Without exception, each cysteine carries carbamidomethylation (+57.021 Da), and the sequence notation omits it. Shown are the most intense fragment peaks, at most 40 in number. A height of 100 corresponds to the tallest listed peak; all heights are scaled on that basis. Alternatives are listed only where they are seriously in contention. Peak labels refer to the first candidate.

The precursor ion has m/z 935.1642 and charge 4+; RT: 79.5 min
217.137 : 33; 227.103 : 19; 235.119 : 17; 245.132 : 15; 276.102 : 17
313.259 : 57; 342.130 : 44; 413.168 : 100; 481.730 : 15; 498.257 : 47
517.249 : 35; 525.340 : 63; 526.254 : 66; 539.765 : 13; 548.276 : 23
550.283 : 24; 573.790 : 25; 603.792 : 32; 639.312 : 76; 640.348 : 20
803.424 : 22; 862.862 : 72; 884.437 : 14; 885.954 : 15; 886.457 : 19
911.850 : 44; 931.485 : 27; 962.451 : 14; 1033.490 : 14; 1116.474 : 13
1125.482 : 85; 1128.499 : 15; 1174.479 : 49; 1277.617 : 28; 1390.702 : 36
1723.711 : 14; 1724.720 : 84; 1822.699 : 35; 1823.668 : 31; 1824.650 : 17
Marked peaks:
mz,ion
217.137,a2
227.103,internal PE
235.119,internal PH
245.132,b2
276.102,internal QM(ox)
313.259,y2
342.130,internal PED
413.168,internal PEDA
525.340,y4
526.254,internal PEDAI
539.765,b10++
550.283,b5
603.792,b11++
639.312,b12++
803.424,b8
862.862,y15-H3PO4++
884.437,y7
911.850,y15++
931.485,b9
1125.482,y20-H3PO4++
1128.499,y9
1174.479,y20++
1277.617,b12
1390.702,b13
1724.720,y15-H3PO4
1822.699,y15
Rank 1: MLPHAPGVQM(ox)QAIPEDAIPEES(ph)GDEDEDDPDK(+4)R(+6) (prob. 90%)
PTMs: oxidation on M10, phosphorylation on S22, a SILAC label on K32 and a heavy SILAC label on R33
Explained intensity: 78%
Bond coverage: 13 of 32
Protein: Histone deacetylase 1 (HDAC1, Q13547)
Protein's organism: Homo sapiens
Order not shown by the fragments: M1-L2, P3-A5, P6-V8, P14-I18, P19-D24, E25-D26, E27-D29, P30-D31, K32-R33

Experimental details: Species of origin: Homo sapiens. Sample conditions: strain: Jurkat (CD22BBz CAR clone) co-incubated with NALM6; material: cells; time: 15 min co-incubation; extract: phosphopeptides (TiO2 and Fe-NTA enrichment); fraction: high pH fraction 11. Peptides were produced with trypsin as the protease. Acquisition details: instrument Q Exactive HF-X, fragmentation HCD.